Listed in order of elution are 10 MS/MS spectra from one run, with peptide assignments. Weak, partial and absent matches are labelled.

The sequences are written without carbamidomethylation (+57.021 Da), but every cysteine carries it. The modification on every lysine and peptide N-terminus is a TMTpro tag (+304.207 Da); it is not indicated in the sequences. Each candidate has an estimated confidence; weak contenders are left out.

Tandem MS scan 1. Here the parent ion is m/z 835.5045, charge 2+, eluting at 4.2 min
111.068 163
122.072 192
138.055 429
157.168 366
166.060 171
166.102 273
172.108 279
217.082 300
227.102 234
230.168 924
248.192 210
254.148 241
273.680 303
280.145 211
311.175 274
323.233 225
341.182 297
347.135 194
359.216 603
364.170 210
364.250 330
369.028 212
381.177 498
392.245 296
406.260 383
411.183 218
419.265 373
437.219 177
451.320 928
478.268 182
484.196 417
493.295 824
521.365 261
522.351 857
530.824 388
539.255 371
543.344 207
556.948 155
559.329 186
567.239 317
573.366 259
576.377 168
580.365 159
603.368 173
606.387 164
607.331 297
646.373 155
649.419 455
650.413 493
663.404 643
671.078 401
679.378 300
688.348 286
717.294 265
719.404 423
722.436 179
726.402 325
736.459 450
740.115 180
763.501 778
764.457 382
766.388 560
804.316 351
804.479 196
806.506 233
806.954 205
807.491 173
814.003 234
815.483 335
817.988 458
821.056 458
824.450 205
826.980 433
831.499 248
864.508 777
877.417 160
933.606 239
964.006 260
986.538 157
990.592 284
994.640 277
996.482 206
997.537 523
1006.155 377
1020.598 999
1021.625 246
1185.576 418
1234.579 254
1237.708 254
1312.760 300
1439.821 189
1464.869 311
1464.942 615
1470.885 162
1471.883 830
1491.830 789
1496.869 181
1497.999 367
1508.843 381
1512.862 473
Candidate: STIGSR[Deamidated]LQAK
Match probability: 90%
Not ruled out: none
Explained intensity: 21% | Protein: Auxilin (DNAJC6, O75061) | Location: 305-314
Peak assignments: 451.320: y1 | 522.351: y2 | 650.413: y3 | 763.501: y4 | 392.245: b1 | 493.295: b2 | 606.387: b3 | 663.404: b4 | 1020.598: b7 | 990.592: y6-NH3 | 580.365: y8-H2O++ | 364.250: a1 | 826.980: p-NH3++

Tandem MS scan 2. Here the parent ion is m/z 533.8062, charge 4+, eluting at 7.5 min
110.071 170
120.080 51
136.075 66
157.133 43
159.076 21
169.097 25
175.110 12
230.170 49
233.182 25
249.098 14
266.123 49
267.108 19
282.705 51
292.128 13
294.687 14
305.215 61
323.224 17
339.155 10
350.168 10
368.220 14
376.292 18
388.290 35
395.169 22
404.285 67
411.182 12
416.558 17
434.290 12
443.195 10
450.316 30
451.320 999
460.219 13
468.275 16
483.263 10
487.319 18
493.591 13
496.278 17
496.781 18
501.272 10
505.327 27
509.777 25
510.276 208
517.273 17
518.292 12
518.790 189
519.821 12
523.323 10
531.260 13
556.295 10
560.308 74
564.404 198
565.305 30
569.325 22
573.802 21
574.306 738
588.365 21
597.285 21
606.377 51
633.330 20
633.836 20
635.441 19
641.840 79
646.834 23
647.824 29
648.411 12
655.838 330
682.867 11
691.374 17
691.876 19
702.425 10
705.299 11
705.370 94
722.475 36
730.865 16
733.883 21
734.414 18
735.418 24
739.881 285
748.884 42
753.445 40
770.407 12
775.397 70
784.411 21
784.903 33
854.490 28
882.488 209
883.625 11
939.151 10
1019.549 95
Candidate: VTTFEHQYVSAIK with an M+1 precursor
Match probability: 99%
Not ruled out: none
Explained intensity: 78% | Protein: Guanine nucleotide-binding protein subunit alpha-11 (GNA11, P29992) | Location: 121-133
Peak assignments: 451.320: y1 | 564.404: y2 | 282.705: y2++ | 635.441: y3 | 722.475: y4 | 404.285: b1 | 505.327: b2 | 606.377: b3 | 753.445: b4 | 882.488: b5 | 1019.549: b6 | 510.276: b6++ | 574.306: b7++ | 655.838: b8++ | 705.370: b9++ | 748.884: b10++ | 784.411: b11++ | 434.290: y1-NH3 | 487.319: b2-H2O | 588.365: b3-H2O | 501.272: b6-H2O++ | 565.305: b7-H2O++ | 646.834: b8-H2O++ | 739.881: b10-H2O++ | 775.397: b11-H2O++ | 376.292: a1 | 854.490: a5 | 159.076: int SA | 249.098: int EH-H2O | 266.123: int HQ | 267.108: int EH | 292.128: int QY | 350.168: int TTF | 395.169: int EHQ | 110.071: H immonium | 120.080: F immonium | 136.075: Y immonium | 305.215: tag ion

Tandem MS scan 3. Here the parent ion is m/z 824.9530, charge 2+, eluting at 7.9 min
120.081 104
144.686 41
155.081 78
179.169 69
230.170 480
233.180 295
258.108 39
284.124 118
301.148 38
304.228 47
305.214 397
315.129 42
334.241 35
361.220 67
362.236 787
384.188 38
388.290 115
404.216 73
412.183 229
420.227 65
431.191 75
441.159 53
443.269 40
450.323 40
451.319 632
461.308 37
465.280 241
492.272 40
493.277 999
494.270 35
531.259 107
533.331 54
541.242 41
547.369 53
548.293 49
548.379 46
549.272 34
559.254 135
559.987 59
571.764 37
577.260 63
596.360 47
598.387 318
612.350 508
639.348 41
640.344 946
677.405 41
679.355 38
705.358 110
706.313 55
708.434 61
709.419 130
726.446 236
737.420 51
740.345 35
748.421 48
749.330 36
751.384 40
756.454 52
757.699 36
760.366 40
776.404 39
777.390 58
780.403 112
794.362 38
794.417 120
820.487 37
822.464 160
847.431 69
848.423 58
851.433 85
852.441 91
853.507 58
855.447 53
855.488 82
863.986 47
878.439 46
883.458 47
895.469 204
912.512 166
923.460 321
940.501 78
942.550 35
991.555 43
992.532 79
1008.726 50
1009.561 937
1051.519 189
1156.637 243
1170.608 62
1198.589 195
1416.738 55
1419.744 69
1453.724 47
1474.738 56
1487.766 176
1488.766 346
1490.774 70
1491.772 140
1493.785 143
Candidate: GMFPGEQFK
Match probability: 99%
Not ruled out: none
Explained intensity: 63% | Protein: 1-acyl-sn-glycerol-3-phosphate acyltransferase gamma (AGPAT3, Q9NRZ7) | Location: 292-300
Peak assignments: 451.319: y1 | 598.387: y2 | 726.446: y3 | 855.488: y4 | 912.512: y5 | 1009.561: y6 | 1156.637: y7 | 362.236: b1 | 493.277: b2 | 640.344: b3 | 794.417: b5 | 923.460: b6 | 1051.519: b7 | 1198.589: b8 | 708.434: y3-H2O | 709.419: y3-NH3 | 991.555: y6-H2O | 992.532: y6-NH3 | 776.404: b5-H2O | 334.241: a1 | 465.280: a2 | 612.350: a3 | 895.469: a6 | 155.081: int PG | 258.108: int EQ | 284.124: int PGE | 315.129: int GEQ | 412.183: int PGEQ | 431.191: int FPGE | 559.254: int PGEQF | 120.081: F immonium | 305.214: tag ion

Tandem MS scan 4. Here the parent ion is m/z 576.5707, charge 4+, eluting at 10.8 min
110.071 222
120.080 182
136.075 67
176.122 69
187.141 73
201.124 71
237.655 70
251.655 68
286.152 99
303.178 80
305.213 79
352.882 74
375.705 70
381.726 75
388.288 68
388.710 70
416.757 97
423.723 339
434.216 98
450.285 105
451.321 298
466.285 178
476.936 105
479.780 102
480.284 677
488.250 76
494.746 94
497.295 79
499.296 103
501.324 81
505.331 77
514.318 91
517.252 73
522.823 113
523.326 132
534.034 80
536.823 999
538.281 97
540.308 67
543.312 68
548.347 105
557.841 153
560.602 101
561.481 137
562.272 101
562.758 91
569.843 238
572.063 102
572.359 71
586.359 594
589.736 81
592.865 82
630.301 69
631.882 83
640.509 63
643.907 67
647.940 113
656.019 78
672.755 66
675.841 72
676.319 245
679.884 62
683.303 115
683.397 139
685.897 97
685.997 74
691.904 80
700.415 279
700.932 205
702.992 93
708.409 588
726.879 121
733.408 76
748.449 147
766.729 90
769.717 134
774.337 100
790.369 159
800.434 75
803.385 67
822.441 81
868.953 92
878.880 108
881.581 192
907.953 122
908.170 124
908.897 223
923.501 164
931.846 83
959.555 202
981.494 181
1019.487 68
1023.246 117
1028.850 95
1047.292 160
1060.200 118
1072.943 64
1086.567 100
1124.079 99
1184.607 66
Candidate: RGELAQLVIDLNNQMQR with an M+1 precursor
Match probability: 99%
Not ruled out: none
Explained intensity: 29% | Protein: Autophagy-related protein 16-1 (ATG16L1, Q676U5) | Location: 103-119
Peak assignments: 303.178: y2 | 434.216: y3 | 562.272: y4 | 676.319: y5 | 790.369: y6 | 959.555: b6 | 480.284: b6++ | 536.823: b7++ | 586.359: b8++ | 700.415: b10++ | 286.152: y2-NH3 | 691.904: b10-NH3++ | 748.449: b11-NH3++ | 572.063: p-NH3++++ | 305.213: tag ion

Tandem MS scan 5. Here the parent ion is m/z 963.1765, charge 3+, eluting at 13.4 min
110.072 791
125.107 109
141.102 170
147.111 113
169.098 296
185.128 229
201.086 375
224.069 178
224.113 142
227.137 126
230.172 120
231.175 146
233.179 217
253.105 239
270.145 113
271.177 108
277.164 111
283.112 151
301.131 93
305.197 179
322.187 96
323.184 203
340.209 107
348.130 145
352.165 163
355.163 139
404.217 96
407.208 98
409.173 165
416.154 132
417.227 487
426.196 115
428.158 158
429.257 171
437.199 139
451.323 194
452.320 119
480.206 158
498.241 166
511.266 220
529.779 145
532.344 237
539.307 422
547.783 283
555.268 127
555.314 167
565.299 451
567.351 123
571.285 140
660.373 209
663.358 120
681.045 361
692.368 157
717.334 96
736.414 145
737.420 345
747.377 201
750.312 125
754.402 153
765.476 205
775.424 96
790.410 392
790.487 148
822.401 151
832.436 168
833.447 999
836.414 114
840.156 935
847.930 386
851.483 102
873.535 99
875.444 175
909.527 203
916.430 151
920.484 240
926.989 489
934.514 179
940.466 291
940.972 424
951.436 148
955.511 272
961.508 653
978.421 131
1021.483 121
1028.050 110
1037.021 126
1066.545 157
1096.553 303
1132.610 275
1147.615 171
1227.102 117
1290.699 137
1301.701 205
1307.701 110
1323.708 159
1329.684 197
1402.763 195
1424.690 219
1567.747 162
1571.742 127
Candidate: INWDQPAEAIHN[Deamidated]WIRGNDK with an M+1 precursor
Match probability: 45%
Not ruled out: none
Peak assignments: 451.323: y1 | 737.420: y4 | 1307.701: y8 | 532.344: b2 | 833.447: b4 | 961.508: b5 | 1329.684: b9 | 790.410: b11++ | 847.930: b12++ | 940.972: b13++ | 663.358: y3-NH3 | 1290.699: y8-NH3 | 1066.545: b15-H2O++ | 322.187: int AIH | 110.072: H immonium

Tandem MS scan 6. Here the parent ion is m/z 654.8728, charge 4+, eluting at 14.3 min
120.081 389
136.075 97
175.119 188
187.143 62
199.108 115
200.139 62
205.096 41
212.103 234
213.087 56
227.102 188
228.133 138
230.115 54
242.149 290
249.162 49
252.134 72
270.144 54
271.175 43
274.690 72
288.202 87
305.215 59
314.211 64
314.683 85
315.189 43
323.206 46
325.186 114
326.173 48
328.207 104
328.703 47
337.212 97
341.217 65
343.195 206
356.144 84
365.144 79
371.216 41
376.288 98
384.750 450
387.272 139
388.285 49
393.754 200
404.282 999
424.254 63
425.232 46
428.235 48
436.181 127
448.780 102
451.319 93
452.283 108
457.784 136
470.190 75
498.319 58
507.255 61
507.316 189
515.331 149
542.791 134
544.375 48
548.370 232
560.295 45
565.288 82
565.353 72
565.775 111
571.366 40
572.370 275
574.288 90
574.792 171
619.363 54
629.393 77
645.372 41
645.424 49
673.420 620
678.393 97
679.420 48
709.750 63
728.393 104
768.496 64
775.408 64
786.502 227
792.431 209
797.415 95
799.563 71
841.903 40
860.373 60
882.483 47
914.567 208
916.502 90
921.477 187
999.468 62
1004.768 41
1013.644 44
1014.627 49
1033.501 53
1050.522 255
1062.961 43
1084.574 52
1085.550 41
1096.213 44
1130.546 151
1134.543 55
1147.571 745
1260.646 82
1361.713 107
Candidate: VPATLQVLQTLPEENYQVLR with an M+1 precursor
Match probability: 99%
Not ruled out: none
Explained intensity: 61% | Protein: Rho GTPase-activating protein 1 (ARHGAP1, Q07960) | Location: 350-369
Peak assignments: 175.119: y1 | 288.202: y2 | 387.272: y3 | 515.331: y4 | 678.393: y5 | 792.431: y6 | 921.477: y7 | 1050.522: y8 | 1147.571: y9 | 574.288: y9++ | 1260.646: y10 | 1361.713: y11 | 404.282: b1 | 572.370: b3 | 673.420: b4 | 786.502: b5 | 914.567: b6 | 1013.644: b7 | 271.175: y2-NH3 | 775.408: y6-NH3 | 1033.501: y8-NH3 | 1130.546: y9-NH3 | 565.288: y9-H2O++ | 565.775: y9-NH3++ | 768.496: b5-H2O | 376.288: a1 | 544.375: a3 | 645.424: a4 | 199.108: int PE-CO | 200.139: int QV-CO | 212.103: int QT-H2O | 227.102: int PE | 228.133: int QV | 230.115: int QT | 242.149: int LQ | 252.134: int PAT-H2O | 270.144: int PAT | 325.186: int TLQ-H2O | 341.217: int LQV | 343.195: int TLQ | 356.144: int PEE | 470.190: int PEEN | 136.075: Y immonium | 305.215: tag ion | 574.792: y9++ 13C

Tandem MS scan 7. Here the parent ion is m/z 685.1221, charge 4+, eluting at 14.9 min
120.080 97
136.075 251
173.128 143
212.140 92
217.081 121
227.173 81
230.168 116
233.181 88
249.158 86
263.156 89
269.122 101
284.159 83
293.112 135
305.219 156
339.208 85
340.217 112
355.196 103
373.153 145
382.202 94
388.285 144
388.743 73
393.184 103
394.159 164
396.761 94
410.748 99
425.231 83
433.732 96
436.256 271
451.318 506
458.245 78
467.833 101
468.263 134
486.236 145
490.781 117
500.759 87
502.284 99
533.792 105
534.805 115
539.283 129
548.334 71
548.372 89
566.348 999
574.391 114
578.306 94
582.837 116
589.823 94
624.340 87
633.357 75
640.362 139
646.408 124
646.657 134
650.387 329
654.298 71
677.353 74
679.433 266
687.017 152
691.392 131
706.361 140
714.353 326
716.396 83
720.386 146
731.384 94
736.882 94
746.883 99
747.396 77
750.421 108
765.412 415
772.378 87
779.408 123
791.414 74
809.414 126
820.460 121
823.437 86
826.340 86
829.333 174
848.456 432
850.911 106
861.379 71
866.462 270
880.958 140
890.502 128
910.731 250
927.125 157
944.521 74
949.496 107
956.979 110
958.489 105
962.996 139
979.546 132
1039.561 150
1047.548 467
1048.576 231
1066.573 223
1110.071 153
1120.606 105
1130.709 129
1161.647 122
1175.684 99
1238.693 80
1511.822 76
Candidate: MTLDTLSIYETPSMGLLDK with an M+1 precursor
Match probability: 99%
Not ruled out: none
Explained intensity: 38% | Protein: Eukaryotic translation initiation factor 3 subunit B (EIF3B, P55884) | Location: 441-459
Peak assignments: 451.318: y1 | 566.348: y2 | 679.433: y3 | 340.217: y3++ | 396.761: y4++ | 582.837: y8++ | 633.357: y9++ | 779.408: y11++ | 436.256: b1 | 650.387: b3 | 765.412: b4 | 866.462: b5 | 979.546: b6 | 1066.573: b7 | 548.334: y2-H2O | 747.396: b4-H2O | 848.456: b5-H2O | 1048.576: b7-H2O | 1161.647: b8-H2O | 373.153: int PSMG | 394.159: int YET | 486.236: int PSMGL | 136.075: Y immonium

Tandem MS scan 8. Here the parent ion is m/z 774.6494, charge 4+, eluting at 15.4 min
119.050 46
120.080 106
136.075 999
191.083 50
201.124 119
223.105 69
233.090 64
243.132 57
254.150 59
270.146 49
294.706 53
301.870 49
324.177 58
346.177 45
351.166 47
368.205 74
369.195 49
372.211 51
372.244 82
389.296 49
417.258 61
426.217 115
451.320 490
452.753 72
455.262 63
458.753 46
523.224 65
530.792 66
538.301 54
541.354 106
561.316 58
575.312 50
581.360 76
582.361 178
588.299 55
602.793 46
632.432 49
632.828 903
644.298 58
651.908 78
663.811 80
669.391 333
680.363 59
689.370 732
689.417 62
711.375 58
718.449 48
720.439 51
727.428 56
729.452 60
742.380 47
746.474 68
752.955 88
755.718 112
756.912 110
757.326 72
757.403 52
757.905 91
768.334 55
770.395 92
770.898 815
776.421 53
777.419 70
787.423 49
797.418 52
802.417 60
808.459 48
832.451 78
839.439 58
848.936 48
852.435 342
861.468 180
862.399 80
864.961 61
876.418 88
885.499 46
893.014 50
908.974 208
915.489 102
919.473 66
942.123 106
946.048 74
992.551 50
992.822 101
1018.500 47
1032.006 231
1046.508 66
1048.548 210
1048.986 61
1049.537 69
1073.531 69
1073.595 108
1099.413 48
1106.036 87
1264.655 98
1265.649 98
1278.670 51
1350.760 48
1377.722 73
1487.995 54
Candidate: RAEDYPIDLYYLMDLSYSMK with an M+1 precursor
Match probability: 99%
Not ruled out: none
Explained intensity: 53% | Protein: Integrin beta-1 (ITGB1, P05556) | Location: 137-156
Peak assignments: 451.320: y1 | 582.361: y2 | 669.391: y3 | 832.451: y4 | 919.473: y5 | 776.421: b4 | 575.312: b7++ | 1264.655: b8 | 632.828: b8++ | 1377.722: b9 | 689.370: b9++ | 770.898: b10++ | 852.435: b11++ | 908.974: b12++ | 1032.006: b14++ | 680.363: b9-H2O++ | 201.124: int LS | 523.224: int YLMD | 136.075: Y immonium | 777.419: b4 13C | 1265.649: b8 13C

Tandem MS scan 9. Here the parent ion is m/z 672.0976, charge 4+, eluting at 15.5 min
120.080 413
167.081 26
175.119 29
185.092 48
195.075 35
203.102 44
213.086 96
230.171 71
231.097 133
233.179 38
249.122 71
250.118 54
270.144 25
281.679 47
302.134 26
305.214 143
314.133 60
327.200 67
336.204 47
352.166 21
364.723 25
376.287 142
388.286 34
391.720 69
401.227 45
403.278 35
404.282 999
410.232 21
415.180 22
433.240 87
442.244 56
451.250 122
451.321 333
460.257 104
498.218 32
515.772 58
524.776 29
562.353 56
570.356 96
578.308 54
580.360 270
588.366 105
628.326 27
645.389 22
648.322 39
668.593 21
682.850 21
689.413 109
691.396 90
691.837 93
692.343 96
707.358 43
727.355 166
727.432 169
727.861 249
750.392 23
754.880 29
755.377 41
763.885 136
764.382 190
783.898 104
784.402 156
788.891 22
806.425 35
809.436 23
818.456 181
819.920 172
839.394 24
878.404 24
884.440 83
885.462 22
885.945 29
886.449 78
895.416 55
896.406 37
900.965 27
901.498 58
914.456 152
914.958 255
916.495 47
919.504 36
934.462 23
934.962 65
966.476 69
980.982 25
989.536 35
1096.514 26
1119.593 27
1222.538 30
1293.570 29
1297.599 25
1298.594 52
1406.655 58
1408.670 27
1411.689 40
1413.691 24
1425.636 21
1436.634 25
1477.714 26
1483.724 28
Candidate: unassigned

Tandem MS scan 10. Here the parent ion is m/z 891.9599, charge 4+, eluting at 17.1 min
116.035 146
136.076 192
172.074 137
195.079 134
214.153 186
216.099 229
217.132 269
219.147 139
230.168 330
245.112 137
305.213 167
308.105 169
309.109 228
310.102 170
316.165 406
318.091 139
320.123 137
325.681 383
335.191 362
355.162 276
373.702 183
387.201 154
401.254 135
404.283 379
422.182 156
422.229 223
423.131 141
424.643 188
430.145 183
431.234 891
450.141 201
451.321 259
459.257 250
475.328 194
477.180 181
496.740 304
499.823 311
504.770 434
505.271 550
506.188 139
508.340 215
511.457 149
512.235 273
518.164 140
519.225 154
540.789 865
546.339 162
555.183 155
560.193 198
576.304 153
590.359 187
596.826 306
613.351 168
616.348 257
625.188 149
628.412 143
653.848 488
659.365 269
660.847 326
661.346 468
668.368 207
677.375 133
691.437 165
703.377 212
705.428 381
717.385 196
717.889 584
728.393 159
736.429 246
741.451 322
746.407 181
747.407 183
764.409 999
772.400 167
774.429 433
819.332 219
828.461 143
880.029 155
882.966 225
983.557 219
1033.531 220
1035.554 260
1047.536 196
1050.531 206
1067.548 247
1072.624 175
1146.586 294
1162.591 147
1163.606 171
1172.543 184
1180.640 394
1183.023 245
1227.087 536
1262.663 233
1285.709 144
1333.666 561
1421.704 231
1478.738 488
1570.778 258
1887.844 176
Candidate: VADSSPFALELLISDDCFVLDNGLCGK with an M+1 precursor
Match probability: 90%
Not ruled out: none
Explained intensity: 19% | Protein: Macrophage-capping protein (CAPG, P40121) | Location: 266-292
Peak assignments: 451.321: y1 | 508.340: y2 | 668.368: y3 | 1067.548: y7 | 1180.640: y8 | 404.283: b1 | 475.328: b2 | 677.375: b4 | 764.409: b5 | 1050.531: y7-NH3 | 1163.606: y8-NH3 | 1262.663: y9-NH3 | 1478.738: y24-H2O++ | 659.365: b4-H2O | 746.407: b5-H2O | 305.213: tag ion | 747.407: b5-H2O 13C

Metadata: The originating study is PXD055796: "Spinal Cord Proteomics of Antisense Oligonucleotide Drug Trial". Sampled organism(s): Homo sapiens. Sample details: run type: fraction series; material: spinal cord tissue; extract: high-pH reversed-phase peptide fraction; fraction: 06. Proteins were cut into peptides with trypsin. The spectra come from Orbitrap Astral, and fragmentation was by HCD.